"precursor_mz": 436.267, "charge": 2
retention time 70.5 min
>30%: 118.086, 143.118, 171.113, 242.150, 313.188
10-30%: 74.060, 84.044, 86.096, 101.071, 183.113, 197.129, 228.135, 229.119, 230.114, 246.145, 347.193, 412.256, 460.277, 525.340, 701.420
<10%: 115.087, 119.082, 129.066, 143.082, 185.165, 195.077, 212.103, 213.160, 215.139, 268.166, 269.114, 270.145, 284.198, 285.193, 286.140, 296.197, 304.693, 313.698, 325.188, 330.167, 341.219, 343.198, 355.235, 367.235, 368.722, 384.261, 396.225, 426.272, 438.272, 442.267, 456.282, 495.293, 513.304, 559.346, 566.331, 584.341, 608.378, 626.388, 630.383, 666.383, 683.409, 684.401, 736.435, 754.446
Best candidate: AVAAVLTQV
Confidence in the match: 0.99
Close rivals: none
Elemental formula: C39H70N10O12 | Theoretical neutral mass: 870.5175 Da | Intensity explained: 84% | Bond coverage: 7 of 8 | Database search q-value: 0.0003 | Protein: Sigma non-opioid intracellular receptor 1 (SIGMAR1, Q99720) | Location: 17-25 | Stretches of unproven order: A1-V2
Peaks accounted for:
ion	m/z
a2	143.118
b2	171.113
b3	242.150
b4	313.188
y1	118.086
b5	412.256
y2-NH3	229.119
Imm-Q-NH3	84.044
y2-H2O	228.135
Imm-Q	101.071
Imm-L/I	86.096
int. LT-H2O	197.129
y3	347.193
int. TQ	230.114
y2	246.145
b6	525.340
y4	460.277
y7	701.420
Imm-T	74.060
int. LTQ-H2O	325.188
int. AAVL	355.235
y3-NH3	330.167
int. AA	143.082
a5	384.261
a4	285.193
b8	754.446
int. TQ-H2O	212.103
b7-H2O	608.378
y5	559.346
int. LTQ	343.198
b7	626.388
y7-H2O	683.409
int. LT	215.139
int. VAAV	341.219
y4-H2O	442.267
b8-H2O	736.435
int. VL-CO	185.165
int. VL	213.160
int. AVL	284.198
y6	630.383
int. AA-CO	115.087

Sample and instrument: This sample is of Homo sapiens origin. Sample details: run type: fraction series; strain: SK-N-MC expressing HLA-A*02:01; material: cells; health: Ewing sarcoma; treatment: interferon gamma; dose: 100 IU/mL; time: 24 h; extract: HLA class I peptides (bb7.2 immunoprecipitation); fraction: 9. Which protease was used? None; the peptides were measured undigested. Recorded with HCD fragmentation (instrument: Orbitrap Fusion).